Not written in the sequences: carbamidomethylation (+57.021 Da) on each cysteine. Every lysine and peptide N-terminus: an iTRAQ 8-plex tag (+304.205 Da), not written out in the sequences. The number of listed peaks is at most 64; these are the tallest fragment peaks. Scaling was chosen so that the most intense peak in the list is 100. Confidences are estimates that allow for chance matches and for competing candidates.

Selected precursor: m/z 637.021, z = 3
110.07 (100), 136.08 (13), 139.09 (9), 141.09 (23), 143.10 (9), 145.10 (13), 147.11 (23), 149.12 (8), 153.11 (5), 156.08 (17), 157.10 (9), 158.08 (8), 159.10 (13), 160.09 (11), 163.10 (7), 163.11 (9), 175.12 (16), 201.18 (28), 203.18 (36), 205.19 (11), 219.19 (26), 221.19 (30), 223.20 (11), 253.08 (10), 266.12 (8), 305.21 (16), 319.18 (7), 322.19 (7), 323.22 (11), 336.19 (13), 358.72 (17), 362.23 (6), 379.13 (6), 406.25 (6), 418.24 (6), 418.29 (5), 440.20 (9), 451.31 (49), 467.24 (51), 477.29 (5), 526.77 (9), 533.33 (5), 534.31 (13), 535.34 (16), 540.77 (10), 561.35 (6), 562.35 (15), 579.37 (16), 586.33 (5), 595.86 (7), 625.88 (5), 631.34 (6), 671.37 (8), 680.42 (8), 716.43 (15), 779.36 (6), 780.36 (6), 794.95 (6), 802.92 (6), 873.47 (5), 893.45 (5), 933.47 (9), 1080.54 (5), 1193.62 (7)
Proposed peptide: TAGHFDFLHQK
Certainty: firm, 99%
Runners-up: none found
Modified residues: only the fixed ones
Chemical formula: C74[13C]14H133N23[15N]2O22
Calculated mass: 1908.0467 Da
Matched intensity: 43%
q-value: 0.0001
Assigned peaks: H immonium (110.07); internal HQ (266.12); tag ion (305.21); b4++ (336.19); y3++ (358.72); b1 (406.25); y1 (451.31); b6++ (467.24); b2 (477.29); b3 (534.31); b7++ (540.77); y2-NH3 (562.35); y2 (579.37); precursor-NH3+++ (631.34); b4 (671.37); y3 (716.43); b6 (933.47); b7 (1080.54); b8 (1193.62)

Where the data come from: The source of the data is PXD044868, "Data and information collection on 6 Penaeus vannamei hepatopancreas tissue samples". Origin (species): Penaeus vannamei. Experimental condition: material: hepatopancreas; treatment: white spot syndrome virus infection; time: 12 h post infection. Proteins were digested with trypsin. Recorded on Q Exactive HF.